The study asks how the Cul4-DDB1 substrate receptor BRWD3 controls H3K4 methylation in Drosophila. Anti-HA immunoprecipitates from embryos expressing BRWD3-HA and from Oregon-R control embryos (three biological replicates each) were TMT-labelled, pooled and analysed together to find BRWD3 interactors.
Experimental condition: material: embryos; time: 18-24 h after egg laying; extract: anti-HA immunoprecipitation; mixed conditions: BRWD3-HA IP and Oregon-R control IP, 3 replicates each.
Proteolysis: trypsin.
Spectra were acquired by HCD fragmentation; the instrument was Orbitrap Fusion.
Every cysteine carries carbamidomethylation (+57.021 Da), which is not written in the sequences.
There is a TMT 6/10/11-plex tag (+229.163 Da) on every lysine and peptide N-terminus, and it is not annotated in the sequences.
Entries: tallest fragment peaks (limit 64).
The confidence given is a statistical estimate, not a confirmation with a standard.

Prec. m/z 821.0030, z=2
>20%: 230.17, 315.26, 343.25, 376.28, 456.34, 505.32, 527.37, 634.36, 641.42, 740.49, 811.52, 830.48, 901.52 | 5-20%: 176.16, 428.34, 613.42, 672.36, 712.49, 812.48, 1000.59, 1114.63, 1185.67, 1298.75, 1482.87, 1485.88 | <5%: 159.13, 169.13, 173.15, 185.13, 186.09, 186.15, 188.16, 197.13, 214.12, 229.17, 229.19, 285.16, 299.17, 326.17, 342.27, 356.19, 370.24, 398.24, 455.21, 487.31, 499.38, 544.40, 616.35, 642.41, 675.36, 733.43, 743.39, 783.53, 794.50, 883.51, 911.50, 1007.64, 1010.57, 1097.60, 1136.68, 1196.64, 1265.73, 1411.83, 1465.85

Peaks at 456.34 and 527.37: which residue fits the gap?
Observed difference: 71.03. Matching residue: alanine (A). Residue mass: 71.04.

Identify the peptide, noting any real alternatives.
IIANVAPVEEK
Match probability: 99%
Alternative assignments: none in contention

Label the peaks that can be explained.
m/z 169.13: int. PV-CO
m/z 185.13: int. IA
m/z 186.09: int. AN
m/z 197.13: int. PV
m/z 214.12: int. NV
m/z 230.17: tag ion
m/z 285.16: int. ANV
m/z 299.17: int. IAN
m/z 315.26: a1
m/z 326.17: int. PVE
m/z 343.25: b1
m/z 356.19: int. ANVA
m/z 376.28: y1
m/z 398.24: int. IANV
m/z 428.34: a2
m/z 455.21: int. PVEE
m/z 456.34: b2
m/z 487.31: y2-H2O
m/z 499.38: a3
m/z 505.32: y2
m/z 527.37: b3
m/z 613.42: a4
m/z 616.35: y3-H2O
m/z 634.36: y3
m/z 641.42: b4
m/z 712.49: a5
m/z 733.43: y4
m/z 740.49: b5
m/z 783.53: a6
m/z 794.50: b6-NH3
m/z 811.52: b6
m/z 830.48: y5
m/z 883.51: y6-H2O
m/z 901.52: y6
m/z 1000.59: y7
m/z 1007.64: b8
m/z 1097.60: y8-NH3
m/z 1114.63: y8
m/z 1136.68: b9
m/z 1185.67: y9
m/z 1265.73: b10
m/z 1298.75: y10

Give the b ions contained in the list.
b1, b2, b3, b4, b5, b6, b8, b9 and b10.

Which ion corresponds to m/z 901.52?
It is y6 at m/z 901.52: the last 6 residues (APVEEK), charge 1+.

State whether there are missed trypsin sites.
The peptide contains none.